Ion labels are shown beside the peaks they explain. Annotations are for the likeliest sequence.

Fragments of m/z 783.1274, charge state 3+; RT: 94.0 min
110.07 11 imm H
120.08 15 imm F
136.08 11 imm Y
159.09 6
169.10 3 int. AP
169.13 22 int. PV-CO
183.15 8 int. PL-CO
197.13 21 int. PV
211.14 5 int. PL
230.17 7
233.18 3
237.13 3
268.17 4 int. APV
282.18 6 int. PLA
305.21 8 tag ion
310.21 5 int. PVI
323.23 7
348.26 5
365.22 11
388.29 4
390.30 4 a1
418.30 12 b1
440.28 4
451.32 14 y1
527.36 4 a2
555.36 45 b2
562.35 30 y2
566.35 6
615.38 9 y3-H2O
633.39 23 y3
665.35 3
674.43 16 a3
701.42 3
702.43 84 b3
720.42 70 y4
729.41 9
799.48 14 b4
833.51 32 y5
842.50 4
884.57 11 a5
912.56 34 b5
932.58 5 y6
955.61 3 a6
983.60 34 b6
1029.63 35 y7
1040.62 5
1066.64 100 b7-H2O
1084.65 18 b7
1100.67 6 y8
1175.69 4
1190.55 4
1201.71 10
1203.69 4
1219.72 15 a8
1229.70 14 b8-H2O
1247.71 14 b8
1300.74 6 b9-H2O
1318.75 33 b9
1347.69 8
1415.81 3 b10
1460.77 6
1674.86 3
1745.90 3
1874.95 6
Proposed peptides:
1. [+304.2071]-IHFPLATYAPVISAE[-18.0106]K[+304.2071] - 0.90
Formula: C100[13C]14H177N21[15N]4O27
Calculated mass: 2346.3597 Da
Explained intensity: 86%
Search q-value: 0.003
Observed mass: 2346.360 Da

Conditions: Source species: Rattus norvegicus. Sample details: material: hippocampus; time: young adult (8 weeks old at start); tmt mix: ethanol gavage and water gavage rats; fraction: 2. Peptides were produced with trypsin as the protease. Instrument | Q Exactive HF.